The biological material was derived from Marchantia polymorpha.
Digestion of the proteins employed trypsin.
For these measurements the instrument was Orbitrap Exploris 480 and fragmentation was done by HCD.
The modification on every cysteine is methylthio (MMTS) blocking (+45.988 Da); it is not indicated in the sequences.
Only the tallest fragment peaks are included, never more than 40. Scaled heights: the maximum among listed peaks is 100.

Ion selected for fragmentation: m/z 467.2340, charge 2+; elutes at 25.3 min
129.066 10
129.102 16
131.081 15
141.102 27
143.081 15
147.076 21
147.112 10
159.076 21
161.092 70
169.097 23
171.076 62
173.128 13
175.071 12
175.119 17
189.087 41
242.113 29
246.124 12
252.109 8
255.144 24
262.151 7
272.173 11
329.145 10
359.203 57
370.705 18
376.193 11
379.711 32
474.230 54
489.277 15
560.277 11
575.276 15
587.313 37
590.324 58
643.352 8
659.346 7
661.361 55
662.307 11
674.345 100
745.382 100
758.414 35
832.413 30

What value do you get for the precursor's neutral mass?
Using (m/z − 1.00728) × 2, the mass is 932.453 Da.

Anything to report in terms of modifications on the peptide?
Modifications to report: none.

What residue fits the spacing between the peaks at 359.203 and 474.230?
A gap of 115.027 fits aspartate (D), residue mass 115.027.

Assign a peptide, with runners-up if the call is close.
1. TSASIDSPR	99%

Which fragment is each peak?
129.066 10 unknown
129.102 16 unknown
131.081 15 int SA-CO
141.102 27 unknown
143.081 15 unknown
147.076 21 unknown
147.112 10 unknown
159.076 21 int SA
161.092 70 a2
169.097 23 unknown
171.076 62 b2-H2O
173.128 13 unknown
175.071 12 unknown
175.119 17 y1
189.087 41 b2
242.113 29 b3-H2O
246.124 12 unknown
252.109 8 unknown
255.144 24 y2-NH3
262.151 7 unknown
272.173 11 y2
329.145 10 b4-H2O
359.203 57 y3
370.705 18 unknown
376.193 11 unknown
379.711 32 unknown
474.230 54 y4
489.277 15 unknown
560.277 11 unknown
575.276 15 unknown
587.313 37 y5
590.324 58 unknown
643.352 8 unknown
659.346 7 unknown
661.361 55 unknown
662.307 11 unknown
674.345 100 y6
745.382 100 y7
758.414 35 unknown
832.413 30 y8

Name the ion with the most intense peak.
m/z 745.382: y7, the last 7 residues (ASIDSPR), charge 1+.